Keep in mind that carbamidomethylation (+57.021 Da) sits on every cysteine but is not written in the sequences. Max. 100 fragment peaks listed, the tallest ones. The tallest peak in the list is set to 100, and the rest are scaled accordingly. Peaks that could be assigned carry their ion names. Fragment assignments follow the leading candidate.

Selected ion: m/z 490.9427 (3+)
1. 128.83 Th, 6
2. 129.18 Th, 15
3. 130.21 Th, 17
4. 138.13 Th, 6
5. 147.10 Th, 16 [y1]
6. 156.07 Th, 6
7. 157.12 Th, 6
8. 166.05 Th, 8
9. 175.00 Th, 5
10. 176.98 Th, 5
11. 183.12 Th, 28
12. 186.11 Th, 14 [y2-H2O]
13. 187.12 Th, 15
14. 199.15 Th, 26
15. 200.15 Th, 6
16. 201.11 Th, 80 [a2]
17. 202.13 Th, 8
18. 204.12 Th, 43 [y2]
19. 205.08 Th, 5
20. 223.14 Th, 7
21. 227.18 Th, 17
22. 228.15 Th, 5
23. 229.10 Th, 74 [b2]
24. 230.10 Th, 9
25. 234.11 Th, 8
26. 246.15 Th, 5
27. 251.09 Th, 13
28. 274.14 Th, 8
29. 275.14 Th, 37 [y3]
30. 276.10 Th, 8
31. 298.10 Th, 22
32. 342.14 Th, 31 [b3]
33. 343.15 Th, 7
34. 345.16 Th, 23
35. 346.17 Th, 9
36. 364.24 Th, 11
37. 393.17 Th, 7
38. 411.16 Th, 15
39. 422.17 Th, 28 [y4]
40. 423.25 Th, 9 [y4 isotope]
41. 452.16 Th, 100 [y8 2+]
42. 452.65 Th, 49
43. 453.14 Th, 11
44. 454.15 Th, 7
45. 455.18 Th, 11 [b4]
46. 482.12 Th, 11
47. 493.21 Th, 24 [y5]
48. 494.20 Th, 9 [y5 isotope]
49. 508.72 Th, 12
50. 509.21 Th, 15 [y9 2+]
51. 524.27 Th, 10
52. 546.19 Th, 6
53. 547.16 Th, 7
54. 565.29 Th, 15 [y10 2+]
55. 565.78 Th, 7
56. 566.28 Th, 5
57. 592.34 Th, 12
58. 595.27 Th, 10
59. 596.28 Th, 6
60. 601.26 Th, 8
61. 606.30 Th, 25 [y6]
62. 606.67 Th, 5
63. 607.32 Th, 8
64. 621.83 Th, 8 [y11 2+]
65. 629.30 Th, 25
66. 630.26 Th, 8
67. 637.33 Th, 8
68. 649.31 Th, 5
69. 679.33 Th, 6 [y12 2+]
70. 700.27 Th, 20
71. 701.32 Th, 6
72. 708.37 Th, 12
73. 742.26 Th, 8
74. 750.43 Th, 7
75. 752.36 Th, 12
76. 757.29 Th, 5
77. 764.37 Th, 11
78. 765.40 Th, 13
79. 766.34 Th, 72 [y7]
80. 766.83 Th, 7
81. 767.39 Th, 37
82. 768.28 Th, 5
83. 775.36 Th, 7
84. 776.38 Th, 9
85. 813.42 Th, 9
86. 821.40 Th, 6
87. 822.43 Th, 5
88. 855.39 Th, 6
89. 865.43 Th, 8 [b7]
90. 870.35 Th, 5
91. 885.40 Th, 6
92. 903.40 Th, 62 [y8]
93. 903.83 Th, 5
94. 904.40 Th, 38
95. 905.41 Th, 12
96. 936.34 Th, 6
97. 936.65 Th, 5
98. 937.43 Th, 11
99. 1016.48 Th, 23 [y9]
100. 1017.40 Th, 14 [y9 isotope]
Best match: LDILIHCLAFAGK, 99%
Chemical formula: C68H111N17O17S
Theoretical neutral mass: 1469.8065 Da
Error: -0.1 ppm
Backbone bonds with an ion: 12 of 12
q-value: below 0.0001
Stretches of unproven order: none

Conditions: Sample species: Trichodesmium erythraeum IMS101. Sample conditions: strain: IMS101. Proteins were cut into peptides with trypsin. Run on Orbitrap Fusion. The fragment scans are low resolution (about ±0.5 m/z).